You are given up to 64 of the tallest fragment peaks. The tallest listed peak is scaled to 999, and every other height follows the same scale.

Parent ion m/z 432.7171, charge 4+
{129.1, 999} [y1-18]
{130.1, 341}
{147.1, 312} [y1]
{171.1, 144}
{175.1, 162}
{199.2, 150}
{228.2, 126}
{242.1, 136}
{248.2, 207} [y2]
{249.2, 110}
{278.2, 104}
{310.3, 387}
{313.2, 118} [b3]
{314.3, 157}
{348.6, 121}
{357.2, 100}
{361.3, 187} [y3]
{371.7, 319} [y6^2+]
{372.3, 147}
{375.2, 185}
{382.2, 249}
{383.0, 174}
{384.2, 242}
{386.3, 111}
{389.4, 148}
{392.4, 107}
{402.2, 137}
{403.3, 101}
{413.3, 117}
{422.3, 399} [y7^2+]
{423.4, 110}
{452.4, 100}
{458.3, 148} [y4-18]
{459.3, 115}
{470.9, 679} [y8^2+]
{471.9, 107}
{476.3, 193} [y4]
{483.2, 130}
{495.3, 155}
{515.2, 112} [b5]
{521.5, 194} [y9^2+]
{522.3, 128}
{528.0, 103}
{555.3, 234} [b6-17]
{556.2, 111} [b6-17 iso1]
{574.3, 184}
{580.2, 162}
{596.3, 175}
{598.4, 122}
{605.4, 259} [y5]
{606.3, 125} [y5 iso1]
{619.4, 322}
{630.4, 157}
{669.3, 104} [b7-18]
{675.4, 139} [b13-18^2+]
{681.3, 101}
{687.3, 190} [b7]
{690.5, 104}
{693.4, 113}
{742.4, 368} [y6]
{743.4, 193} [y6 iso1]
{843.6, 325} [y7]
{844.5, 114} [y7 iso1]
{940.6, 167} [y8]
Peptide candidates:
  LKASN[Deamidated]GDTPTHEDLTK (99%)
Formula: C72H118N20O29
Theoretical neutral mass: 1726.8374 Da
Error: +1.1 ppm
Explained intensity: 50%
Backbone bonds with an ion: 11 of 15
Neutral mass: 1726.839 Da

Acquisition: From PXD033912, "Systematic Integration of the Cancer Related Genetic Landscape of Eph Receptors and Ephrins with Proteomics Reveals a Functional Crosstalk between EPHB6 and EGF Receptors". Sample organism: Homo sapiens. Tetracycline-induced Flp-In T-REx HEK293 cells, biotin 24 h, RIPA lysis, streptavidin pulldown, acid elution, SCX spin-tip trypsin digestion, StageTip C18 cleanup; nanoLC C18 90 min gradient, Orbitrap Fusion DDA, HCD, ion trap MS2. The sample: strain: HEK293 Flp-In T-REx; material: cells; extract: streptavidin pulldown (BioID). Spectra were acquired on Orbitrap Fusion. The fragment scans are low resolution (about ±0.5 m/z).